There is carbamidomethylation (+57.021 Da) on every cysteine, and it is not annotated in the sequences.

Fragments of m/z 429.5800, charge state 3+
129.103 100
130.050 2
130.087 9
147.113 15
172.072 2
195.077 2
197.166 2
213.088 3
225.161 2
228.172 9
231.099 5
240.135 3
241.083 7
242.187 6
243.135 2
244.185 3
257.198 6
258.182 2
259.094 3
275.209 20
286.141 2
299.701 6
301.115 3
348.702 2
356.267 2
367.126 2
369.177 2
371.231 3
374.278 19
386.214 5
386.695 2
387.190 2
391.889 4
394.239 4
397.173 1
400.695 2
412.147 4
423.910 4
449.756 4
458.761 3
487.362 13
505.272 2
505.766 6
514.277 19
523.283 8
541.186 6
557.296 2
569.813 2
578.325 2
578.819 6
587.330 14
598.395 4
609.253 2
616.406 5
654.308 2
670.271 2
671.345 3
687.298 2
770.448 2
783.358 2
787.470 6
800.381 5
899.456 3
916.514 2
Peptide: LKEEGNELVKK, probable
Mods: none | Formula: C56H99N15O19 | Matched intensity: 87% | Protein: Mitochondrial import receptor subunit TOM34 (TOMM34, Q15785) | Position in protein: 196-206 | Measured neutral mass: 1285.718 Da
Peak labels:
129.103 100 y1-H2O
130.050 2 ?
130.087 9 y1-NH3
147.113 15 y1
172.072 2 internal-GN
195.077 2 ?
197.166 2 ?
213.088 3 ?
225.161 2 b2-NH3
228.172 9 internal-VK
231.099 5 internal-EE-CO
240.135 3 ?
241.083 7 internal-EE-H2O
242.187 6 b2
243.135 2 internal-EL
244.185 3 y4++
257.198 6 y2-H2O
258.182 2 y2-NH3
259.094 3 internal-EE
275.209 20 y2
286.141 2 ?
299.701 6 y5-H2O++
301.115 3 internal-EGN
348.702 2 ?
356.267 2 y3-H2O
367.126 2 ?
369.177 2 internal-KEE-H2O
371.231 3 b3
374.278 19 y3
386.214 5 ?
386.695 2 ?
387.190 2 internal-KEE
391.889 4 y10+++
394.239 4 y7++
397.173 1 ?
400.695 2 b7++
412.147 4 ?
423.910 4 precursor-NH3+++
449.756 4 y8-H2O++
458.761 3 y8++
487.362 13 y4
505.272 2 ?
505.766 6 ?
514.277 19 y9-H2O++
523.283 8 y9++
541.186 6 ?
557.296 2 b5
569.813 2 ?
578.325 2 y10-H2O++
578.819 6 y10-NH3++
587.330 14 y10++
598.395 4 y5-H2O
609.253 2 ?
616.406 5 y5
654.308 2 b6-NH3
670.271 2 ?
671.345 3 b6
687.298 2 ?
770.448 2 y7-NH3
783.358 2 b7-NH3
787.470 6 y7
800.381 5 b7
899.456 3 ?
916.514 2 y8

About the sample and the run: Sampled organism(s): Homo sapiens. Fragment ions were generated by HCD.